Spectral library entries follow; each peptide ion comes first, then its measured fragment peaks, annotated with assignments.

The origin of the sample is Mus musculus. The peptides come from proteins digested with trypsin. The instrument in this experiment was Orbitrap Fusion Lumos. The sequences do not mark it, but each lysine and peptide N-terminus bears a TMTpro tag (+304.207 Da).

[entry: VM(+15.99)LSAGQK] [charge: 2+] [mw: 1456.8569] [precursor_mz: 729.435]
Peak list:
173.149; 2 / 230.170; 26 / 232.176; 4 / 233.180; 11 / 276.215; 4 / 305.214; 30 [tag ion]
376.287; 54 [a1] / 388.288; 7 / 389.235; 4 / 404.282; 58 [b1] / 451.319; 30 [y1] / 487.319; 15 [b2-CH4SO]
519.308; 10 / 546.392; 2 / 551.317; 12 [b2] / 552.366; 3 / 562.351; 3 [y2-NH3] / 572.407; 3
579.378; 8 [y2] / 600.403; 12 [b3-CH4SO] / 636.400; 32 [y3] / 639.351; 2 / 664.401; 7 [b3] / 687.434; 12 [b4-CH4SO]
707.435; 22 [y4] / 733.424; 2 [b4-H2O] / 740.461; 3 / 751.432; 8 [b4] / 758.471; 9 [b5-CH4SO] / 794.468; 27 [y5]
802.436; 4 / 815.492; 5 [b6-CH4SO] / 822.470; 5 [b5] / 832.516; 3 / 848.477; 5 / 879.490; 3 [b6]
905.499; 3 / 907.551; 12 [y6] / 920.513; 3 / 933.533; 2 / 938.545; 4 / 943.550; 10 [b7-CH4SO]
961.562; 4 / 990.587; 27 [y7-CH4SO] / 1007.547; 6 [b7] / 1025.557; 3 / 1053.572; 2 / 1054.579; 14 [y7]
1089.655; 6 / 1153.650; 3 / 1161.684; 3 / 1164.699; 9 / 1215.710; 3 / 1220.722; 6
1228.696; 3 / 1232.726; 16 / 1233.727; 35 / 1279.705; 2 / 1282.710; 2 / 1296.720; 9
1323.784; 7 / 1351.817; 3 / 1393.864; 100 / 1442.839; 5
Estimated probability: 0.99